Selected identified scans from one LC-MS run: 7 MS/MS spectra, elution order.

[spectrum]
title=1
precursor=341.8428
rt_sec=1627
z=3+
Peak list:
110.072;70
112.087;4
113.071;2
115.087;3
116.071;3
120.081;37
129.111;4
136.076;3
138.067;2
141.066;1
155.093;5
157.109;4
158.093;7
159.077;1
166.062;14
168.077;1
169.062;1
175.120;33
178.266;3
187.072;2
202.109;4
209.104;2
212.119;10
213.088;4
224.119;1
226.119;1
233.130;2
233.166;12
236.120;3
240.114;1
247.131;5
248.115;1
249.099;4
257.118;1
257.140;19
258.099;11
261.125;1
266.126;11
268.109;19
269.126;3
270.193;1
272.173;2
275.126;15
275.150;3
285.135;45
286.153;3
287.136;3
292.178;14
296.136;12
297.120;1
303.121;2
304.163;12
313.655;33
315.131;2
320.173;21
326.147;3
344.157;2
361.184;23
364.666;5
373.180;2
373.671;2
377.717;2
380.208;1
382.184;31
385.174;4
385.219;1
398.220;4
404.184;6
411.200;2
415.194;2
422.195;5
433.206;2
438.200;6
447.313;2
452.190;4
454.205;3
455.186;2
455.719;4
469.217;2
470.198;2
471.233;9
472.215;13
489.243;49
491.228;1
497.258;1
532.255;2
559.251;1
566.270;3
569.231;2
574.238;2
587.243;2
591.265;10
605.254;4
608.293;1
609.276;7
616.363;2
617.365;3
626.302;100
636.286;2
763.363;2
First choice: LFHHQGER (near certain)
Identified fragments: immonium H (110.072) | immonium R-NH3 (112.087) | immonium F (120.081) | y1-H2O (157.109) | y1-NH3 (158.093) | GE-CO internal (159.077) | GE-H2O internal (169.062) | y1 (175.120) | GE internal (187.072) | a2 (233.166) | y4-H2O^2 (236.120) | HH-CO internal (247.131) | FH-CO internal (257.140) | HQ internal (266.126) | HH internal (275.126) | FH internal (285.135) | y2-H2O (286.153) | y2-NH3 (287.136) | QGE-H2O internal (297.120) | y2 (304.163) | y5^2 (313.655) | QGE internal (315.131) | y3-NH3 (344.157) | y3 (361.184) | y6-H2O^2 (373.180) | y6-NH3^2 (373.671) | b3-H2O (380.208) | y6^2 (382.184) | b3 (398.220) | FHH internal (422.195) | HQGE internal (452.190) | y7^2 (455.719) | y4-H2O (471.233) | y4-NH3 (472.215) | y4 (489.243) | y5-H2O (608.293) | y5-NH3 (609.276) | y5 (626.302) | y6 (763.363)

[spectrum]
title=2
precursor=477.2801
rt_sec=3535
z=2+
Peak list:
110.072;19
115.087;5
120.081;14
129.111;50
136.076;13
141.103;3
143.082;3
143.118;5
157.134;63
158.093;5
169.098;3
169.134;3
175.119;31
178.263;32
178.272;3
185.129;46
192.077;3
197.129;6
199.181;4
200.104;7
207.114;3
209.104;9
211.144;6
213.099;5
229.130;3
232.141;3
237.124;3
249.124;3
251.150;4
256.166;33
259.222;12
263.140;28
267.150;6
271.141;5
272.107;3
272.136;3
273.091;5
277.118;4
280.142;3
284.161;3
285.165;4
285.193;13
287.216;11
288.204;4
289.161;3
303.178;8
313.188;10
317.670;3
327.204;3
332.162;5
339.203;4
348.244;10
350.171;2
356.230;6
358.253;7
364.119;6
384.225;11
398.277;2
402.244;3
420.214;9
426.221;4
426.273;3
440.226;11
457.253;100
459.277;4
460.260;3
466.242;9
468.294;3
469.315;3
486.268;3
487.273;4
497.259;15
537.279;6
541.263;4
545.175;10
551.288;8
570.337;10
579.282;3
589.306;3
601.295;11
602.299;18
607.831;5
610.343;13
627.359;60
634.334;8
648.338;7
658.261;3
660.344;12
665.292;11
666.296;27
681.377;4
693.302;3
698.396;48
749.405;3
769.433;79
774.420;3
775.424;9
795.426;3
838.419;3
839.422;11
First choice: ALAAGIPANR (near certain)
Identified fragments: AA-CO internal (115.087) | PA-CO internal (141.103) | AA internal (143.082) | a2 (157.134) | y1-NH3 (158.093) | PA internal (169.098) | y1 (175.119) | b2 (185.129) | AAG internal (200.104) | IP internal (211.144) | b3 (256.166) | y2-NH3 (272.136) | y2 (289.161) | LAAG internal (313.188) | b4 (327.204) | AGIP internal (339.203) | a5 (356.230) | b5 (384.225) | y4-NH3 (440.226) | y4 (457.253) | y5 (570.337) | y6 (627.359) | y7 (698.396) | y8 (769.433)

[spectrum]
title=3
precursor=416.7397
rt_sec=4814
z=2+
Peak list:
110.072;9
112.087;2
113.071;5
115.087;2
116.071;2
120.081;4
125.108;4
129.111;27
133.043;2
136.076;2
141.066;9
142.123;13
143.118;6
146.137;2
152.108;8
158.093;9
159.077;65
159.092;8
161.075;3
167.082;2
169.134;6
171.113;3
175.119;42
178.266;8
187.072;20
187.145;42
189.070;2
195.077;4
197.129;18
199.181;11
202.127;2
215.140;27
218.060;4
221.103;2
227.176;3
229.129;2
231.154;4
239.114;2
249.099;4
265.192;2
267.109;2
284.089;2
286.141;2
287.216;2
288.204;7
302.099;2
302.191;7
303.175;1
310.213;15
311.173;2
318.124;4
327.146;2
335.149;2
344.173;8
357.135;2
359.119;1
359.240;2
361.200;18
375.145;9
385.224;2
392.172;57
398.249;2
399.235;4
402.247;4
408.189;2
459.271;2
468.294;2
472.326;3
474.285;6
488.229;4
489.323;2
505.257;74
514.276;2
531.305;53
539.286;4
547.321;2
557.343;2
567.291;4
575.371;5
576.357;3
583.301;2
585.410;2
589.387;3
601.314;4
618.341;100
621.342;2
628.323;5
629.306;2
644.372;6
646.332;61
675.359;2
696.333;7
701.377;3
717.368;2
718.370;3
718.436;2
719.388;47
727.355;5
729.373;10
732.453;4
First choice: LTLLGC(cam)R (near certain)
Identified fragments: immonium R-NH3 (112.087) | immonium C(cam) (133.043) | LG-CO internal (143.118) | y1-NH3 (158.093) | LG internal (171.113) | y1 (175.119) | a2 (187.145) | b2-H2O (197.129) | LL-CO internal (199.181) | b2 (215.140) | GC(cam) internal (218.060) | LL internal (227.176) | b3-H2O (310.213) | y2-NH3 (318.124) | y2 (335.149) | y3-NH3 (375.145) | y3 (392.172) | y4-NH3 (488.229) | y4 (505.257) | y5-NH3 (601.314) | y5 (618.341) | y6-H2O (701.377) | y6 (719.388)

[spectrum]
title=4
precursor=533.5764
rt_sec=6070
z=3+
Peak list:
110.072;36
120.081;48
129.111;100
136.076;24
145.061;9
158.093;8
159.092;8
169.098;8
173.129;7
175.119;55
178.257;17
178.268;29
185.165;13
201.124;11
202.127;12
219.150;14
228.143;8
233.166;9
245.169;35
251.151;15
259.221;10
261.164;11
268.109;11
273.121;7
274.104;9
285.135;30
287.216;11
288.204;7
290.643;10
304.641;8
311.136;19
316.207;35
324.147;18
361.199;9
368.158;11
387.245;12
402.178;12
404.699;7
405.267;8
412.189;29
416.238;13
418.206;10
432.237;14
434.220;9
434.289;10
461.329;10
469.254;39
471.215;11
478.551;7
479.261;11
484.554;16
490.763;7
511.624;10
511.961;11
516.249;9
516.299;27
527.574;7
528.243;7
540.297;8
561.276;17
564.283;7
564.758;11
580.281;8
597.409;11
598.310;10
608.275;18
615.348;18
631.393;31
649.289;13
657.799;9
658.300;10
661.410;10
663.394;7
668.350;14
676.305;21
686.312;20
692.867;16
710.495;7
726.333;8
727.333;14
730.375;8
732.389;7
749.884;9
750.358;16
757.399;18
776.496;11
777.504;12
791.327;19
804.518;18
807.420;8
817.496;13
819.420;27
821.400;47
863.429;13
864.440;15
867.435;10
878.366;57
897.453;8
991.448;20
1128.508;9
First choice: FHWHLSDDEAWR (near certain)
Identified fragments: immonium H (110.072) | immonium F (120.081) | y1-NH3 (158.093) | immonium W (159.092) | y1 (175.119) | b2 (285.135) | b4^2 (304.641) | y2 (361.199) | b6^2 (404.699) | y3 (432.237) | b3 (471.215) | y11^3 (484.554) | p-H2O^3 (527.574) | y4 (561.276) | y9^2 (564.758) | a4 (580.281) | b4 (608.275) | y10-NH3^2 (649.289) | y10^2 (657.799) | y5-H2O (658.300) | y5 (676.305) | y11^2 (726.333) | y6 (791.327) | y7 (878.366) | y8 (991.448) | y9 (1128.508)

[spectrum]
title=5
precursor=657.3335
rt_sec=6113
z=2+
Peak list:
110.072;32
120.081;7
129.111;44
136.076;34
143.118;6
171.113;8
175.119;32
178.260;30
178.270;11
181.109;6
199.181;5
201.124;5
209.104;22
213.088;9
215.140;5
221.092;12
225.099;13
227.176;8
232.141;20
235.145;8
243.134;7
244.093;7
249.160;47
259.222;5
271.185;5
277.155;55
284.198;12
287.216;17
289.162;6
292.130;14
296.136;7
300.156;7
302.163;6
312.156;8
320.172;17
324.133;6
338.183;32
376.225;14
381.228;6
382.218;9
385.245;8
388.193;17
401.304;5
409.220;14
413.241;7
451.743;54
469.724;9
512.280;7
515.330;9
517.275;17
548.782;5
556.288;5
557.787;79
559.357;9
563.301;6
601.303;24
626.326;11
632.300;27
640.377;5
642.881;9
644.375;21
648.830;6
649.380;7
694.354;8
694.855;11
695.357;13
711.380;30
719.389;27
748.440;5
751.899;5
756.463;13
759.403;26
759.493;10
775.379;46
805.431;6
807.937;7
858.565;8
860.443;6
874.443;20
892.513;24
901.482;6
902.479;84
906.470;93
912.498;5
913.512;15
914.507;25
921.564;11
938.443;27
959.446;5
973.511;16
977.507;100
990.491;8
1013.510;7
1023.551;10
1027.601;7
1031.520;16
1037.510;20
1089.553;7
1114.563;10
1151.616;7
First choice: YLVYPDM(ox)QLR (very likely)
Identified fragments: immonium Y (136.076) | y1 (175.119) | a2 (249.160) | b2 (277.155) | b3 (376.225) | y6^2 (388.193) | y7^2 (469.724) | y4 (563.301) | y6-CH4SO (711.380) | y6 (775.379) | y7-CH4SO (874.443) | y7 (938.443) | y8-CH4SO (973.511) | y8 (1037.510)
Apparently also in the isolation window: LSHAFDELLNR, charge 2, m/z 657.84; its peaks: b2 (201.124) | y2 (289.162) | b3 (338.183) | b4 (409.220) | y4 (515.330) | b5 (556.288) | y5 (644.375) | y6 (759.403) | y7 (906.470) | y8 (977.507) | y9 (1114.563)

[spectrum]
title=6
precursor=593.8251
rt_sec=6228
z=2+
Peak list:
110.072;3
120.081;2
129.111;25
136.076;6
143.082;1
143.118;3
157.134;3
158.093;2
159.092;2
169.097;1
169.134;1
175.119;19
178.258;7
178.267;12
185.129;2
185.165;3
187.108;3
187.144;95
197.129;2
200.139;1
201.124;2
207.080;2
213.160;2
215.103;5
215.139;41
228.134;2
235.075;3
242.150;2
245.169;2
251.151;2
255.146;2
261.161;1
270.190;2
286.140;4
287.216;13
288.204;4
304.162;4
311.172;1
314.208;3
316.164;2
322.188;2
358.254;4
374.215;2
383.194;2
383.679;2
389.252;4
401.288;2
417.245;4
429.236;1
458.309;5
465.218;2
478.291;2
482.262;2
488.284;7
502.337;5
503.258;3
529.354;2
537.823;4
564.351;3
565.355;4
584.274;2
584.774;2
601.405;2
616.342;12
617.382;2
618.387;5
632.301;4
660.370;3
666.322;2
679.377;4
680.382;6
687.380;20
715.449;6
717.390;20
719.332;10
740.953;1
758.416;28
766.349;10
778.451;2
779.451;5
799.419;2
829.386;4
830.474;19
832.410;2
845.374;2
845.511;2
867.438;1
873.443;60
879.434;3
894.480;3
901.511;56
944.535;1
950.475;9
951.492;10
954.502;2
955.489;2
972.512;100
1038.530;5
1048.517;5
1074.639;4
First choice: TIVDAAQALER (near certain)
Identified fragments: AA internal (143.082) | AL-CO internal (157.134) | y1-NH3 (158.093) | y1 (175.119) | AL internal (185.129) | IV-CO internal (185.165) | VD-CO internal (187.108) | a2 (187.144) | b2-H2O (197.129) | IV internal (213.160) | VD internal (215.103) | b2 (215.139) | VDA internal (286.140) | y2 (304.162) | b3 (314.208) | y3 (417.245) | b4 (429.236) | b5-H2O (482.262) | y4 (488.284) | y5 (616.342) | y6 (687.380) | y7 (758.416) | y8 (873.443) | y9-H2O (954.502) | y9-NH3 (955.489) | y9 (972.512)
Apparently also in the isolation window: M(ox)SGDVDYLLR, charge 2, m/z 592.78; its peaks: b2 (235.075) | y2 (288.204) | y3 (401.288) | y4 (564.351) | y5 (679.377) | y6 (778.451)

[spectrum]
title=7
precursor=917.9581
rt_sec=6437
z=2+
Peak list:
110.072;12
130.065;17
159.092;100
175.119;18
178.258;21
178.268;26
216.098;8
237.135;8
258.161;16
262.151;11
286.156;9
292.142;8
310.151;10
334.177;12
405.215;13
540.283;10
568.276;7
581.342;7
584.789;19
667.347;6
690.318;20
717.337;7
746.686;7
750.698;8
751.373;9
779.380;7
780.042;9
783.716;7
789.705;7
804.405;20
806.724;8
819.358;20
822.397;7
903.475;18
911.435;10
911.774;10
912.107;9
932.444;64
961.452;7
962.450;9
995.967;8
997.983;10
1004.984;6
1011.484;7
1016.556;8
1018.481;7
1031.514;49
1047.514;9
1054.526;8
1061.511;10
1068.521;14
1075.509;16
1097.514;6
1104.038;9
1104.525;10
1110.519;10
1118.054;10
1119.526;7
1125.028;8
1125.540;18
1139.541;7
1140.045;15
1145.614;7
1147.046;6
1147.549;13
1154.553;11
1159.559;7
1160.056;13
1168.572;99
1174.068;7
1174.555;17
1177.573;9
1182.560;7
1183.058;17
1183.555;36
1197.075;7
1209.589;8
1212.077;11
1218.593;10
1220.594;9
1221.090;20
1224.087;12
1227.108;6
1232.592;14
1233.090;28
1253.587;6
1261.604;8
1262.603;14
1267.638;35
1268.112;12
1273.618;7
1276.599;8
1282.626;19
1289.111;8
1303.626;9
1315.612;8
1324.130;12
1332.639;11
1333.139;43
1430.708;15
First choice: YGLAYVHVIEGQTGGDR (near certain)
Identified fragments: immonium H (110.072) | y1 (175.119) | TGG internal (216.098) | b3 (334.177) | b4 (405.215) | a5 (540.283) | b5 (568.276) | y11^2 (584.789) | b6 (667.347) | y7 (690.318) | y14^2 (751.373) | b7 (804.405) | y8 (819.358) | b16-NH3^2 (822.397) | b8 (903.475) | y9 (932.444) | b9 (1016.556) | y10 (1031.514) | y11 (1168.572) | y12 (1267.638) | y13 (1430.708)

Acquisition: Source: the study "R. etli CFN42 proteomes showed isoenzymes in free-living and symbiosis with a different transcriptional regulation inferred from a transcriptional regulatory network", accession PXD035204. The biological material was derived from Rhizobium etli CFN 42. Experimental condition: strain: CFN42; material: free-living cells; setting: free-living culture; time: 6 h growth; medium: minimal medium with ammonium chloride and succinate. For digestion, trypsin was used. Acquired on LTQ with HCD.